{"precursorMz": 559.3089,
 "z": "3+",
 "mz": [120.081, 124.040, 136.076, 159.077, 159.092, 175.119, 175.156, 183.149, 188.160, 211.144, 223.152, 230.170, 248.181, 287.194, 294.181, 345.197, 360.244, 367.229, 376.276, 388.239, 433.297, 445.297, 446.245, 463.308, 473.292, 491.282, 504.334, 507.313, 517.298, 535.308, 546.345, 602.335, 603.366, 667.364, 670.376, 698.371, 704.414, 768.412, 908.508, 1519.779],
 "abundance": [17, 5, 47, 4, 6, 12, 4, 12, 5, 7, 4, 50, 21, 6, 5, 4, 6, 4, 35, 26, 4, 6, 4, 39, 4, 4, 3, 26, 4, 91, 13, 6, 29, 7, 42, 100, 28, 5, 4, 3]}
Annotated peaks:
376.276	y(1)+
463.308	y(2)+
667.364	y(4)+
768.412	y(5)+
287.194	b(1)+
388.239	b(2)+
535.308	b(3)+
698.371	b(4)+
908.508	b(6)+
445.297	y(2)-H2O+
223.152	y(2)-H2O++
546.345	y(3)-CH4SO+
603.366	y(4)-CH4SO+
704.414	y(5)-CH4SO+
517.298	b(3)-H2O+
360.244	a(2)+
507.313	a(3)+
670.376	a(4)+
159.077	int(TG)
183.149	int(PL-CO)
211.144	int(PL)
120.081	imm F
136.076	imm Y
230.170	cleaved tag
Candidates, best first:
1. (+229.16)-GTFYPLTGM(+15.99)SK(+229.16)	almost certain, 99%
Precursor error: -0.5 ppm
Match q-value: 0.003
Observed mass: 1674.905 Da
Stretches of unproven order: P5-L6, G8-M9

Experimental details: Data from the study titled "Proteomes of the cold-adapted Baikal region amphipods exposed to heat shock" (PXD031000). The sample: organism: Eulimnogammarus verrucosus; material: whole body; mixed conditions: heat shock (24.6 °C, 24 h), control 6 °C before and after exposition, pooled reference. Protein cleavage by trypsin. Instrument of acquisition: Q Exactive. Peaks come from MaxQuant's processed lists, in which most multiply charged fragments are given as 1+.